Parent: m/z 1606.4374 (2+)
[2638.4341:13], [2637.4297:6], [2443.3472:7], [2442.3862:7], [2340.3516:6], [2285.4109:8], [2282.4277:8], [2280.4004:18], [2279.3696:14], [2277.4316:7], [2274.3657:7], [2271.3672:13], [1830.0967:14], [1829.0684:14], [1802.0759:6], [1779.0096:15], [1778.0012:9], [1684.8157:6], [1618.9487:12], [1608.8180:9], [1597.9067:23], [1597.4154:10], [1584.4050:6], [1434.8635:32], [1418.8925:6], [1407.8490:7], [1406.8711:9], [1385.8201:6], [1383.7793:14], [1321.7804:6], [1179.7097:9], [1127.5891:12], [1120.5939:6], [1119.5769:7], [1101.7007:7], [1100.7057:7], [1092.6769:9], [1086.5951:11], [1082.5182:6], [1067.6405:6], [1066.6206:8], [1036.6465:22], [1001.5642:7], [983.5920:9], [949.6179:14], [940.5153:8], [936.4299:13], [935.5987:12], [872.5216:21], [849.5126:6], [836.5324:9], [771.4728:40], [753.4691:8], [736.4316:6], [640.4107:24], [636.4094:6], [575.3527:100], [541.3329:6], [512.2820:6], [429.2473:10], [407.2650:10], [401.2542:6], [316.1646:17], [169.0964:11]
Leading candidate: RLGSLLPVLSPTSLPSPLPATLETPVPAFLK 0.90
Theoretical neutral mass: 3210.8632 Da | Precursor mass error: -0.9 ppm | Bond coverage: 13 of 30 | From protein: Nestin (NES, P48681) | Residues: 343-373 | Protein's organism: Homo sapiens | Residues the ladder does not order: R1-L6, P7-V8, P11-S13, P15-S16, P17-L18, P19-L22, P25-V26, P27-A28, F29-K31
Fragment assignments:
407.2650: y3
575.3527: y5
771.4728: y7
872.5216: y8
1001.5642: y9
1383.7793: y13
1778.0012: y17
640.4107: b6
836.5324: b8
949.6179: b9
1036.6465: b10
1321.7804: b13
1434.8635: b14
1618.9487: b16
1829.0684: b18
2340.3516: b23
1406.8711: a14
1597.4154: precursor-18^2
1597.9067: precursor-17^2
169.0964: int(PA)
316.1646: int(PAF)
429.2473: int(PAFL)
512.2820: int(PVPAF)
1779.0096: y17 13C

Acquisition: The sample is from Homo sapiens. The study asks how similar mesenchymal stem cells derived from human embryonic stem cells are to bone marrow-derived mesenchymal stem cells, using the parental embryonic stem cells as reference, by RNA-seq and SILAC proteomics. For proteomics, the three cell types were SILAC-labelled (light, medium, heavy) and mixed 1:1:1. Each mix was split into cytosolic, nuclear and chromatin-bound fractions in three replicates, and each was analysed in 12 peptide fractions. The sample: material: cultured cells; method: SILAC triplex (light, medium, heavy), Q Exactive HCD DDA; mixed cell types: embryonic stem cells, embryonic stem cell-derived MSC, bone marrow-derived MSC; extract: chromatin-bound protein fraction; fraction: 12. Digestion was done with trypsin. Ions fragmented via HCD.